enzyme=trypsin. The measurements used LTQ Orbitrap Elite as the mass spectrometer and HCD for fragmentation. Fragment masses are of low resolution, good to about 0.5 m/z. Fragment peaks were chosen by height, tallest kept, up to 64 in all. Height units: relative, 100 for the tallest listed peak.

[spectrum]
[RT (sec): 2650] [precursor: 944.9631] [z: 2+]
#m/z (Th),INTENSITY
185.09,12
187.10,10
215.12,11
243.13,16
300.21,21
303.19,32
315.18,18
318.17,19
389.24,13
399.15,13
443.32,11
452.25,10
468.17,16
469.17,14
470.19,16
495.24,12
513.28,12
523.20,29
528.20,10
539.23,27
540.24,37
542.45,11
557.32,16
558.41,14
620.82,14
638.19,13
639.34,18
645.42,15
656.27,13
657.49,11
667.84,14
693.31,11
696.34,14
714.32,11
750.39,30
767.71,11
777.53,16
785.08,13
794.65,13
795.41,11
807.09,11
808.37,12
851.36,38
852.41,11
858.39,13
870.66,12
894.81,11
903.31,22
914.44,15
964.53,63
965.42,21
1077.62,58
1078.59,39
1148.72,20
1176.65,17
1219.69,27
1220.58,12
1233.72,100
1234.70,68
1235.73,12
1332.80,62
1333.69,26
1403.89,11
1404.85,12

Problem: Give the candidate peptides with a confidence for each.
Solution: EAGNNAVGVILTGMGSDGAR
Conf.: firm
Lower-ranked matches: none

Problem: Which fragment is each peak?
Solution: y3 at 303.19 | y7 at 693.31 | y8 at 750.39 | y9 at 851.36 | y10 at 964.53 | y11 at 1077.62 | y12 at 1176.65 | y13 at 1233.72 | y14 at 1332.80 | y15 at 1403.89 | b6 at 557.32 | b7 at 656.27 | b5-H2O at 468.17 | b6-NH3 at 540.24 | b7-NH3 at 639.34 | b8-NH3 at 696.34 | b6-H2O or y11²⁺ at 539.23 | y9 M+1 at 852.41 | y10 M+1 at 965.42 | y11 M+1 at 1078.59 | y13 M+1 at 1234.70 | y14 M+1 at 1333.69 | y15 M+1 at 1404.85